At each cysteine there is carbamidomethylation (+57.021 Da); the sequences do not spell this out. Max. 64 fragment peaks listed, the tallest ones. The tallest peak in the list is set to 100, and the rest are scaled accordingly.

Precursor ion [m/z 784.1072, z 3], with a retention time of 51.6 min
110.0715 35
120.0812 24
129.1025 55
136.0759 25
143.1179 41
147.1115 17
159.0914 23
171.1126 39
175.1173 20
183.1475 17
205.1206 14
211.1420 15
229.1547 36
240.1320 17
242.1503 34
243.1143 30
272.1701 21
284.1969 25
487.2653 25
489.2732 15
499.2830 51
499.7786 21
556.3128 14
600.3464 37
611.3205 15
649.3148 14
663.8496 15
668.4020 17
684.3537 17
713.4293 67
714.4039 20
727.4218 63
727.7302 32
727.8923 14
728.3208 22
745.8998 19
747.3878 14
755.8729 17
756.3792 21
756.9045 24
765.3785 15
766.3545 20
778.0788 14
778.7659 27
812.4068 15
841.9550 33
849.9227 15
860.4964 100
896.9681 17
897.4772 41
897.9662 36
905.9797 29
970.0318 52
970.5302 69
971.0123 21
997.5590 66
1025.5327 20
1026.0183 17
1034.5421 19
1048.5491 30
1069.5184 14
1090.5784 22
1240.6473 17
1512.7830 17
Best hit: AVLQKQGIWSEIHFILTNPR
How sure: 0.99
Other possibilities: none found
Calculated mass: 2349.2957 Da
Precursor mass error: +1.7 ppm
Bond coverage: 16 of 19
Observed mass: 2349.300 Da
Matched peaks: 860.4964 -> y7, 970.5302 -> y16(2+) iso1, 713.4293 -> y6, 997.5590 -> y8, 970.0318 -> y16(2+), 499.2830 -> y8(2+), 897.4772 -> y15-17(2+), 143.1179 -> a2, 171.1126 -> b2, 600.3464 -> y5, 110.0715 -> H immonium, 242.1503 -> internal LQ, 841.9550 -> y14(2+), 905.9797 -> y15(2+), 284.1969 -> b3, 487.2653 -> y4, 120.0812 -> F immonium, 756.9045 -> y12(2+), 159.0914 -> W immonium, 272.1701 -> y2, 1025.5327 -> y17-17(2+), 175.1173 -> y1, 745.8998 -> b13(2+), 1240.6473 -> b11, 1512.7830 -> y12, 896.9681 -> y15-18(2+), 668.4020 -> b6, 663.8496 -> y11(2+), 556.3128 -> b10(2+)

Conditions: Conditions of this sample: run type: standard. Fragment ions were generated by HCD. These are synthetic peptides, not a digest.